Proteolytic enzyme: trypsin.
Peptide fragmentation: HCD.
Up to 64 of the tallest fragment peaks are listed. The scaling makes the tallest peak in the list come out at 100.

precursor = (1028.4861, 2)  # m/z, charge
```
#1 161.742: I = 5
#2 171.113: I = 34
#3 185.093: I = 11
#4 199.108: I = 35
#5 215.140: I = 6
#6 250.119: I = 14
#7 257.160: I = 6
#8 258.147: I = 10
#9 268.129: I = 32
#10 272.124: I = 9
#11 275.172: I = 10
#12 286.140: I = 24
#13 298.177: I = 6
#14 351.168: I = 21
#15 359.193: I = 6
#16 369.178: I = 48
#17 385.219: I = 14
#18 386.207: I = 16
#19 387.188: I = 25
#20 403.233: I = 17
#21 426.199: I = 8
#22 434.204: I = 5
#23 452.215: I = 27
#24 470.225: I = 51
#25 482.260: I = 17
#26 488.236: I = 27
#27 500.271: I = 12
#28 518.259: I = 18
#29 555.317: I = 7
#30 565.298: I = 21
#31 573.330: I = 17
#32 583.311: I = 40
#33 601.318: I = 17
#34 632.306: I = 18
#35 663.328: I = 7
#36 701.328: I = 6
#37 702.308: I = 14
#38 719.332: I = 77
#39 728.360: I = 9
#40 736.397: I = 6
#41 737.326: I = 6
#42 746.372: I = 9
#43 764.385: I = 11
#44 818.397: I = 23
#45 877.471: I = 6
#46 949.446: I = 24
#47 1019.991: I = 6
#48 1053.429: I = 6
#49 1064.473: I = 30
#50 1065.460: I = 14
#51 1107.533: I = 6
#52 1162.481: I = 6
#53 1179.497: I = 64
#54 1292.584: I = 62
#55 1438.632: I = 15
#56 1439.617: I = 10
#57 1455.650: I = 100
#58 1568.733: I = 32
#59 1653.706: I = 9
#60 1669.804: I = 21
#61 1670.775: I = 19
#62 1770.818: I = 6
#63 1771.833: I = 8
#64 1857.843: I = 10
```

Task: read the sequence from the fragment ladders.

For the precursor at m/z 1028.4861 in charge state 2+, the neutral mass is 2054.958 Da.

Take water plus a proton (19.018) as the start and read the y series from the C-terminus:
y2 275.172: +256.154 = a gap that could be K + Q
y3 403.233: +128.061 = Q
y4 518.259: +115.026 = D
y5 632.306: +114.047 = N
y6 719.332: +87.026 = S
y7 818.397: +99.065 = V
y8 949.446: +131.049 = M
y9 1064.473: +115.027 = D
y10 1179.497: +115.024 = D
y11 1292.584: +113.087 = L/I
y12 1455.650: +163.066 = Y
y13 1568.733: +113.083 = L/I
y15 1770.818: +202.085 = a gap that could be A + M, or T + T
y16 1857.843: +87.025 = S
Taking the last y ion from MH+ leaves 198.12 = a gap consistent with V + V

b series (read from the N-terminus; start 1.007, a proton):
b2 199.108: +198.101 = a gap that could be P + T
b3 286.140: +87.032 = S
b4 387.188: +101.048 = T
b5 488.236: +101.048 = T
b6 601.318: +113.082 = L/I
b7 764.385: +163.067 = Y
b8 877.471: +113.086 = L/I
b10 1107.533: +230.062 = a gap consistent with D + D

Reading, N- to C-terminus: [198.101 Da]STTLYLDDMVSNDQ[256.154 Da] (unresolved stretches are given as masses). Each L may be isoleucine.

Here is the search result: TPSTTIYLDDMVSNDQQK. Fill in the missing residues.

- TP: calculated 198.100, observed 198.101
- QK: calculated 256.154, observed 256.154
Calculated mass 2054.947 Da; observed 2054.958 Da.

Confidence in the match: 99%
Peak identities:
a2: 171.113
int(PS): 185.093
b2: 199.108
int(TI): 215.140
y2-H2O: 257.160
a3: 258.147
b3-H2O: 268.129
y2: 275.172
b3: 286.140
a4: 359.193
b4-H2O: 369.178
y3-H2O: 385.219
y3-NH3: 386.207
b4: 387.188
y3: 403.233
b5-H2O: 470.225
b5: 488.236
int(PSTTI): 500.271
y4: 518.259
a6: 573.330
b6-H2O: 583.311
b6: 601.318
y5: 632.306
y6-H2O: 701.328
y6-NH3: 702.308
y6: 719.332
b7-H2O: 746.372
b7: 764.385
y7: 818.397
b8: 877.471
y8: 949.446
y9: 1064.473
b10: 1107.533
y10-NH3: 1162.481
y10: 1179.497
y11: 1292.584
y12-NH3: 1438.632
y12: 1455.650
y13: 1568.733
y15: 1770.818
y15 iso1: 1771.833
y16: 1857.843